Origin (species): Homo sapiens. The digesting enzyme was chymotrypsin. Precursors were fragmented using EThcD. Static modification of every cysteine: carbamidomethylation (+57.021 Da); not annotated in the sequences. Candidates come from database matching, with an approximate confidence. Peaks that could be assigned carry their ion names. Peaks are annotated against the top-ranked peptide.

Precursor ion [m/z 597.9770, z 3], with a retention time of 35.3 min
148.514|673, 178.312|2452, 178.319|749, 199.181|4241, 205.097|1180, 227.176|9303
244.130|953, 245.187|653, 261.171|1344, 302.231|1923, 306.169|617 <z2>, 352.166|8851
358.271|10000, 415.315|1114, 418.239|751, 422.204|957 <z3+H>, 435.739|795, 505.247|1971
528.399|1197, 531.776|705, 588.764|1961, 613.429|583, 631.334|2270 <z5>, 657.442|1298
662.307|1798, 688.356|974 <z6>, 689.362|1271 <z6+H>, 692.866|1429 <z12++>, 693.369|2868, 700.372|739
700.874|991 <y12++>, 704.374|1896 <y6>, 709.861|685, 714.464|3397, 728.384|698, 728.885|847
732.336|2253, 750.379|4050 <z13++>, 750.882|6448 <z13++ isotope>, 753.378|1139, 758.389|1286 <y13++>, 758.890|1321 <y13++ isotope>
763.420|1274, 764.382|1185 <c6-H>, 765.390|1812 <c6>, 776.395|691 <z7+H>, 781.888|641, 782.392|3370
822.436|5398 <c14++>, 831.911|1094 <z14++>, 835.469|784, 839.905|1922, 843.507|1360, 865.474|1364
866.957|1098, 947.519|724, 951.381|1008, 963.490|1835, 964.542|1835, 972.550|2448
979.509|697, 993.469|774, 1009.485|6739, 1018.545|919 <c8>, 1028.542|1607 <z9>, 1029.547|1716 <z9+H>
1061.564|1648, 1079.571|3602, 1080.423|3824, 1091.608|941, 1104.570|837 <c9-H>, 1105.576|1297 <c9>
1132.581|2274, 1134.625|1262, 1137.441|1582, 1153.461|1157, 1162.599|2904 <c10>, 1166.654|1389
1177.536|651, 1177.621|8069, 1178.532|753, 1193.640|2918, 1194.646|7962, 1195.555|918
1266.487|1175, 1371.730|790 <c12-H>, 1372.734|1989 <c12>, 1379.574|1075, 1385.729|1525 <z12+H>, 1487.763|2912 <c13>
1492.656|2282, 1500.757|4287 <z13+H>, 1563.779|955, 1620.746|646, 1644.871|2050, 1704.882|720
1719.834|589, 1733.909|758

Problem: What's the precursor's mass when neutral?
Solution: It is 1790.909 Da, since (m/z − 1.00728) × 3 gives that value.

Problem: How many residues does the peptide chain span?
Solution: The peptide has 15 residues.

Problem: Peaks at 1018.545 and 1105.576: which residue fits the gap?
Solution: A gap of 87.031 fits serine (S), residue mass 87.032.

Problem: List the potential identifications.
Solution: IYDNNKRPSGIPDRF
Confidence: 99%

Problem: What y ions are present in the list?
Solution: y6, y12 and y13.

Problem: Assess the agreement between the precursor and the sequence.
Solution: A theoretical m/z of 597.9761 puts the error at +1.6 ppm.

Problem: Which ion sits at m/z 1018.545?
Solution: m/z 1018.545 is due to c8, that is, the first 8 residues (IYDNNKRP), charge 1+.